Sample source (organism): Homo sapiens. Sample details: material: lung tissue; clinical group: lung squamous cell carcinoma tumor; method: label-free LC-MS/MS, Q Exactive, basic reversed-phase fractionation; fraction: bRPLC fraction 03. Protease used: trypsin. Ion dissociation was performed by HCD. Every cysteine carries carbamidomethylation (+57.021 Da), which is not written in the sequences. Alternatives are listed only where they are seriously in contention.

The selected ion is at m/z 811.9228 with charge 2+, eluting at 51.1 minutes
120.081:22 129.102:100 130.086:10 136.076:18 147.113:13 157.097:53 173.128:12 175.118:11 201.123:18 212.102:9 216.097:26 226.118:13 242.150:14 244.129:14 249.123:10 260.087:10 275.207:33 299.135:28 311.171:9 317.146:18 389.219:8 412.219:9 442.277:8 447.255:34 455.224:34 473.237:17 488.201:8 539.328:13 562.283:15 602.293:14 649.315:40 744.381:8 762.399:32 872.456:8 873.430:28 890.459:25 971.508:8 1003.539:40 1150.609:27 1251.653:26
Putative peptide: [Carbamyl]-LSQTFLQLSDGDKK
Probability: 99%
Alternatives: n/a
Modifications: carbamylation on the N-terminus; Formula: C70H115N19O25; Precursor error: -0.1 ppm; Bonds covered: 12 of 13; Protein match: Dedicator of cytokinesis protein 2 (DOCK2, Q92608); Protein positions: 1783-1796; Species: Homo sapiens; Order not fixed by the main ion series: G11-D12
Peak identities:
120.081 22 imm F
129.102 100 a1
130.086 10 y1-NH3
136.076 18 unassigned
147.113 13 y1
157.097 53 b1
173.128 12 internal LS-CO
175.118 11 unassigned
201.123 18 internal LS
212.102 9 unassigned
216.097 26 internal SQ
226.118 13 b2-H2O
242.150 14 internal LQ
244.129 14 b2
249.123 10 internal TF
260.087 10 internal SDG
275.207 33 y2
299.135 28 internal SQT-H2O
311.171 9 unassigned
317.146 18 internal SQT
389.219 8 internal FLQ
412.219 9 unassigned
442.277 8 unassigned
447.255 34 y4
455.224 34 b4-H2O
473.237 17 b4
488.201 8 unassigned
539.328 13 unassigned
562.283 15 y5
602.293 14 b5-H2O
649.315 40 y6
744.381 8 y7-H2O
762.399 32 y7
872.456 8 unassigned
873.430 28 y8-NH3
890.459 25 y8
971.508 8 unassigned
1003.539 40 y9
1150.609 27 y10
1251.653 26 y11